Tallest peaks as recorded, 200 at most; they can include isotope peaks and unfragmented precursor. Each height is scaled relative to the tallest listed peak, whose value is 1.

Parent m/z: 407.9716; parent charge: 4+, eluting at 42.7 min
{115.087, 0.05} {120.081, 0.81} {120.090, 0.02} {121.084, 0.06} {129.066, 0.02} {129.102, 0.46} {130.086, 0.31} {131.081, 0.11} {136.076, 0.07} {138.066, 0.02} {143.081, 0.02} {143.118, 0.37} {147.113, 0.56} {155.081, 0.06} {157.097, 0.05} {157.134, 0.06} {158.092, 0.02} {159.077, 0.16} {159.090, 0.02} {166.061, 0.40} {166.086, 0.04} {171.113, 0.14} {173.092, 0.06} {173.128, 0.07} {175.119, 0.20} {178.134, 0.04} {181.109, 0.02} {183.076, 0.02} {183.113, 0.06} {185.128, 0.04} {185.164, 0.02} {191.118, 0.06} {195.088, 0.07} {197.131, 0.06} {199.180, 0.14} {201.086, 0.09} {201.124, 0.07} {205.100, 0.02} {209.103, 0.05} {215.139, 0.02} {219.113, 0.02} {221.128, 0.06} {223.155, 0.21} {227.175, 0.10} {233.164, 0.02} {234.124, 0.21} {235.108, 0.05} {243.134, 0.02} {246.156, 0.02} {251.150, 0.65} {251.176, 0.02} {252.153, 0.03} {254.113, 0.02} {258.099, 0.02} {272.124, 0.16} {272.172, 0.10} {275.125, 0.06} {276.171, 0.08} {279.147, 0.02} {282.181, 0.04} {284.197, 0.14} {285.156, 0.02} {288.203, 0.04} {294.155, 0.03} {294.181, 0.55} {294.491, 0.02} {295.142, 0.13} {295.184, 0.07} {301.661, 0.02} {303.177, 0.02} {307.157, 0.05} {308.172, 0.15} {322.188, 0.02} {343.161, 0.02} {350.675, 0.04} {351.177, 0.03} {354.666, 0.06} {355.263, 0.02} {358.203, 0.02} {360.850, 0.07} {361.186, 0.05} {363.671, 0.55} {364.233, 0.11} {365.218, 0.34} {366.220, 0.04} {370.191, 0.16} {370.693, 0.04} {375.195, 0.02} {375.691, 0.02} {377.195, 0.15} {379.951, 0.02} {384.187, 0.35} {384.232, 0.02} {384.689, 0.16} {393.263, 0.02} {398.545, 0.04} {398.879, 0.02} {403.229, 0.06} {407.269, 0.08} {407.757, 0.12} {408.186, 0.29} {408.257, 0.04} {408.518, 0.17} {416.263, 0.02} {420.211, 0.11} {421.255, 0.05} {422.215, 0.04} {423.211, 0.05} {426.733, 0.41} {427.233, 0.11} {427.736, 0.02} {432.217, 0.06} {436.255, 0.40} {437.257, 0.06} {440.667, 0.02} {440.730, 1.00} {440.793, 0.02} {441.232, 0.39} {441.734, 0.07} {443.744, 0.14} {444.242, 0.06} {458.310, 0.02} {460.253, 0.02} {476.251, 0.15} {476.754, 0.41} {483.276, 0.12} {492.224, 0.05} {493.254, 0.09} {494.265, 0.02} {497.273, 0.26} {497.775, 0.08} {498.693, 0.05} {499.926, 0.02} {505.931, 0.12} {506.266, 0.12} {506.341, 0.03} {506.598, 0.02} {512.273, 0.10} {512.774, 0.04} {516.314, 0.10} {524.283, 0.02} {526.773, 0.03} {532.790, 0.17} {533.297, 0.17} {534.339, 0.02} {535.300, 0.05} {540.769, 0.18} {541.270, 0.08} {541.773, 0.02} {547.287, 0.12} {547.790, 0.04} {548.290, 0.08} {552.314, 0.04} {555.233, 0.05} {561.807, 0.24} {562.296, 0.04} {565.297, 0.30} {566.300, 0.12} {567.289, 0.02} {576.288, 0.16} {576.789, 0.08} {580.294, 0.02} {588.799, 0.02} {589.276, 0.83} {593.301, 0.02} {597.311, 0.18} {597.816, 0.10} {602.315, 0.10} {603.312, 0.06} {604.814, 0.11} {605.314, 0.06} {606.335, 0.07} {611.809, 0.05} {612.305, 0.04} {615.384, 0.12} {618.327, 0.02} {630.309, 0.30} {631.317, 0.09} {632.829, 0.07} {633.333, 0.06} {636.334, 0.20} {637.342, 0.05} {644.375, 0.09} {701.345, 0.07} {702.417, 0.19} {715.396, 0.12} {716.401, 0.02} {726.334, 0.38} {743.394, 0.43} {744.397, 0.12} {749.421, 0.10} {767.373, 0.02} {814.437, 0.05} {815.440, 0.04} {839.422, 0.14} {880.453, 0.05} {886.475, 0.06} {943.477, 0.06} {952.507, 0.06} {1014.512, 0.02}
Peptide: IHGLNAHHIAEAAFK
Confidence: very high, 99%
Modified residues: none
Calculated mass: 1627.8583 Da
Precursor mass error: -0.6 ppm
Intensity explained: 52%
Cleavages seen: 14 of 14
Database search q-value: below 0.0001
Species: Paracoccus denitrificans
Residues the ladder does not order: none
Assignments: b8++ = 440.730; immonium F = 120.081; b2 = 251.150; y1 = 147.113; y2 = 294.181; y1-H2O = 129.102; b7 = 743.394; y4 = 436.255; b8++ M+1 = 441.232; internal GL-CO = 143.118; y3 = 365.218; y1-NH3 = 130.086; y5 = 565.297; b9++ = 497.273; a2 = 223.155; y6 = 636.334; b11++ = 597.311; b10++ M+1 = 533.297; b10++ = 532.790; internal AEA = 272.124; b3 = 308.172; y8++ = 443.744; internal GL = 171.113; y5 M+1 = 566.300; a7 = 715.396; y14+++ M+1 = 506.266; y5-H2O = 547.287; b7 M+1 = 744.397; y14+++ = 505.931; y11++ = 604.814; y9++ = 512.273; y7 = 749.421; b11++ M+1 = 597.816; internal AE = 201.086; y2-H2O = 276.171; b9++ M+1 = 497.775; y5-H2O M+1 = 548.290; internal HG = 195.088; y2 M+1 = 295.184; b8++ M+2 = 441.734; b6 = 606.335; b12++ = 632.829; internal AF-CO = 191.118; y8++ M+1 = 444.242; b12++ M+1 = 633.333; y4 M+1 = 437.257; y8 = 886.475; b8-NH3++ = 432.217; internal HH = 275.125; immonium F M+1 = 121.084; internal AE-CO = 173.092; y11++ M+1 = 605.314; y3++ = 183.113; internal IA-CO = 157.134; internal AH = 209.103; b4 = 421.255; internal AA-CO = 115.087; y6 M+1 = 637.342; b5 = 535.300; b8 = 880.453; y9++ M+1 = 512.774; y3 M+1 = 366.220; b11+++ = 398.545; internal HGLN = 422.215; internal IA = 185.128; b8+++ = 294.155; b2 M+1 = 252.153; y6-H2O = 618.327; internal AF = 219.113; internal AEAA = 343.161; internal AE-H2O = 183.076; internal GLN = 285.156; a4 = 393.263; internal AA = 143.081; internal AH-CO = 181.109; a7 M+1 = 716.401; internal HIA = 322.188; b11-NH3++ = 588.799; b11+++ M+1 = 398.879; internal AEA-H2O = 254.113; y14+++ M+2 = 506.598; b8+++ M+1 = 294.491

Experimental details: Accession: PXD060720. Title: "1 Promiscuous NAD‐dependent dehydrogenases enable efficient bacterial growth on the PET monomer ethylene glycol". In terms of species, the sample is from Paracoccus denitrificans SD1. Recorded for this sample: material: cells. Digestion enzyme: trypsin. Data were collected with HCD fragmentation on Orbitrap Exploris 480.